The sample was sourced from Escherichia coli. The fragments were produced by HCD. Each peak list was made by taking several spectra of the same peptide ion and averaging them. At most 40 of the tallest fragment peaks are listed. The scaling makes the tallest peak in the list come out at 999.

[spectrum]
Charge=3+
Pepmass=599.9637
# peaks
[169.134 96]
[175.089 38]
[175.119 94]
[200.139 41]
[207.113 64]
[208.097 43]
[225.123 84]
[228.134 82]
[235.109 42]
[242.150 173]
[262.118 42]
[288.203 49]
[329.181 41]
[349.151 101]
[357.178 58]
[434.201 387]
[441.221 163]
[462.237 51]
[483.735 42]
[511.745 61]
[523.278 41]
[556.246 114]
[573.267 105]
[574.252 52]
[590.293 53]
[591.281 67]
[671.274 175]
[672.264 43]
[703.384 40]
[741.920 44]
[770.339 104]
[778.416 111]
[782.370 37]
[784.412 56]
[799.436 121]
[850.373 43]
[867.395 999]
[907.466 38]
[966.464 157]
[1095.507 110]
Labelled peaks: y(1) at 175.12; internal NL-CO at 200.14; internal SF-CO at 207.11; b(2)-NH3 at 225.12; internal NL at 228.13; internal SF at 235.11; b(2) at 242.15; internal FN at 262.12; b(3) at 329.18; internal SFN at 349.15; internal NLE at 357.18; y(7)^2+ at 434.20; y(3) at 441.22; internal SFNL at 462.24; y(8)^2+ at 483.74; y(4) at 556.25; b(5)-NH3 at 573.27; b(5) at 590.29; y(5) at 671.27; y(6) at 770.34; y(7)-NH3 at 850.37; y(7) at 867.40; y(8) at 966.46; y(9) at 1095.51
Peptide: LQSFNLEVPVDDHER [secure]
Calculated monoisotopic mass: 1796.8693 Da
Intensity explained: 78%
Cleavages seen: 11 of 14
Protein's organism: Escherichia coli